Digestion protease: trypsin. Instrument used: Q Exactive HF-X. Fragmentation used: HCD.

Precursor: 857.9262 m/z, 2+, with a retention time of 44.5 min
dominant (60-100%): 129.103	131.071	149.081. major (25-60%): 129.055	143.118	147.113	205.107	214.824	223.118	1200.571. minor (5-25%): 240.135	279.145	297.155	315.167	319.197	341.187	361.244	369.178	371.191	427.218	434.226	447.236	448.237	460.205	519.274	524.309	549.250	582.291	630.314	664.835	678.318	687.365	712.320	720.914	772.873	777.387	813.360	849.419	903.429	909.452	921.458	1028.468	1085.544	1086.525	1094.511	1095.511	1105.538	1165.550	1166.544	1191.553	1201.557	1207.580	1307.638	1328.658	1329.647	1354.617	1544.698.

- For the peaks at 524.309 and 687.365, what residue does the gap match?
  The observed gap, 163.056, agrees with the residue mass of tyrosine (Y), 163.063.

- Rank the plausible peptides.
  GISEKDFNHYYTLK, probability 0.99

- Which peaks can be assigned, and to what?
  y1-H2O 129.103
a2 143.118
y1 147.113
b3-H2O 240.135
y3 361.244
b4-H2O 369.178
internal SEKD 460.205
y4 524.309
b6 630.314
y10++ 664.835
y5 687.365
y12++ 772.873
b7 777.387
prec-NH3++ 849.419
y7-NH3 921.458
b9 1028.468
y8 1085.544
b10 1191.553
y9 1200.571
y10 1328.658
b11 1354.617

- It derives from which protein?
  Merozoite surface protein 1 (MSP1, Q8I0U8), residues 579 to 592.

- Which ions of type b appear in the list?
  b6, b7, b9, b10 and b11.

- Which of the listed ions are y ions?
  y1, y3, y4, y5, y8, y9, y10 and y12.

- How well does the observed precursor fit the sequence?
  Taking 857.9254 as the calculated m/z, the error equals +0.9 ppm.